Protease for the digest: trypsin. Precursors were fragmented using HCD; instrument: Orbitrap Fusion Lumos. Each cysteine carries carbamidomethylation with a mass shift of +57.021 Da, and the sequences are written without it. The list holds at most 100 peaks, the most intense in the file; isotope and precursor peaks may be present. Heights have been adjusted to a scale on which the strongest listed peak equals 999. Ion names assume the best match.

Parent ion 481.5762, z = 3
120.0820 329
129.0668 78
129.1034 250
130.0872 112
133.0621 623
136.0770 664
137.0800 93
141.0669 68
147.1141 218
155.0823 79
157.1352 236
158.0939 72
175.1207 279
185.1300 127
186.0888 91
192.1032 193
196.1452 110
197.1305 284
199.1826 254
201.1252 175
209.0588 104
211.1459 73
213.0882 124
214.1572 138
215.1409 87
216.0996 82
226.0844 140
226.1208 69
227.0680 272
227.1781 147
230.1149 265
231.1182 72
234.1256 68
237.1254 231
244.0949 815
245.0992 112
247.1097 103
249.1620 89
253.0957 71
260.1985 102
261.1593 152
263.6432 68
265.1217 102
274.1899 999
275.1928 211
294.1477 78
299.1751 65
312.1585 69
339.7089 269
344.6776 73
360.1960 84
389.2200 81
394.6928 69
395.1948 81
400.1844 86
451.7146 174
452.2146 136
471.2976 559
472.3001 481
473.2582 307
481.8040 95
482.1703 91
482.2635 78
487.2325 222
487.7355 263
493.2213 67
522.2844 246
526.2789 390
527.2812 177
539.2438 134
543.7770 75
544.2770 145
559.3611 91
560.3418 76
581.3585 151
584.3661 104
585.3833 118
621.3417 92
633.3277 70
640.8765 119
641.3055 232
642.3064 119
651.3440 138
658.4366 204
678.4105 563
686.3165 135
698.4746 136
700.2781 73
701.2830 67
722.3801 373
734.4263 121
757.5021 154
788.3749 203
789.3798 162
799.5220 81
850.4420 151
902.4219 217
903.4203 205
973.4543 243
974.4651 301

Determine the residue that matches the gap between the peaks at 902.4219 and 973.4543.
The interval measures 71.0324 and matches alanine (A), residue mass 71.0371.

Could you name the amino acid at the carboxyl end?
R (arginine).

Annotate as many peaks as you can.
175.1207 y1 +R
274.1899 y2 +V
389.2200 y3 +D
526.2789 y4 +H
263.6432 y4^2
641.3055 y5 +D
788.3749 y6 +F
394.6928 y6^2
902.4219 y7 +N
451.7146 y7^2
973.4543 y8 +A
487.2325 y8^2
543.7770 y9^2 +L
244.0949 b2 +DQ
158.0939 y1-NH3
226.0844 b2-H2O
227.0680 b2-NH3
216.0996 a2
299.1751 int LAN
120.0820 imm(F)
245.0992 b2 isotope
275.1928 y2 isotope
452.2146 y7^2 isotope
487.7355 y8^2 isotope
527.2812 y4 isotope
642.3064 y5 isotope
789.3798 y6 isotope
903.4203 y7 isotope

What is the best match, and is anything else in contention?
DQILANFDHDVR
Assignment confidence: very high

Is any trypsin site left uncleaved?
No missed sites.

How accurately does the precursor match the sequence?
The calculated m/z comes out at 481.5723, for an error of +8.2 ppm.